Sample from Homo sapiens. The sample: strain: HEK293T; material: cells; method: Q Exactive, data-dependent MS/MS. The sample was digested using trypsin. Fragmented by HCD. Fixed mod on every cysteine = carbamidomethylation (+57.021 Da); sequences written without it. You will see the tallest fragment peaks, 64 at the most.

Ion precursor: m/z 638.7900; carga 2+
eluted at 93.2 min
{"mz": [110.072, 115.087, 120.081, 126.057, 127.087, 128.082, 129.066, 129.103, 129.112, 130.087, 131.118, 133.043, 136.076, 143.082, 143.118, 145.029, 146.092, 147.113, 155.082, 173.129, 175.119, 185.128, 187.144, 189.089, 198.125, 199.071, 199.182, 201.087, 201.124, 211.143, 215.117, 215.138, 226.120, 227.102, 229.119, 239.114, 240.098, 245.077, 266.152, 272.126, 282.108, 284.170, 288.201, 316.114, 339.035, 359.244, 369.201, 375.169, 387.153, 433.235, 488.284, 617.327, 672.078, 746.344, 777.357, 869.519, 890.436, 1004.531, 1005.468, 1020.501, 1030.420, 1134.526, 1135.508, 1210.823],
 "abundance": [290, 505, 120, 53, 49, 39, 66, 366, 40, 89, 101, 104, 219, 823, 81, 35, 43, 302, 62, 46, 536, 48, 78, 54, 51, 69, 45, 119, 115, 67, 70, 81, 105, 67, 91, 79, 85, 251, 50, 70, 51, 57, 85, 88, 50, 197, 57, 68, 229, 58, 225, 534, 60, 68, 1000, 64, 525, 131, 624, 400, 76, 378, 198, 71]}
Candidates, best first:
#1 AAQ(+0.98)DLCEEALR (0.90)
Modified residues: deamidation on Q3
Monoisotopic mass: 1275.5765 Da
Neutral mass: 1275.565 Da
Order not fixed by the main ion series: none
What each peak is: 777.357 -> y6+, 143.082 -> b2+, 1005.468 -> y8+, 175.119 -> y1+, 617.327 -> y5+, 890.436 -> y7+, 115.087 -> a2+, 245.077 -> int(Q(+0.98)D), 387.153 -> b4+, 488.284 -> y4+, 359.244 -> y3+, 201.087 -> int(AQ(+0.98)), 201.124 -> int(DL-CO), 133.043 -> imm C(cam), 229.119 -> int(DL), 316.114 -> int(AQ(+0.98)D), 288.201 -> y2+, 272.126 -> b3+, 185.128 -> int(AL)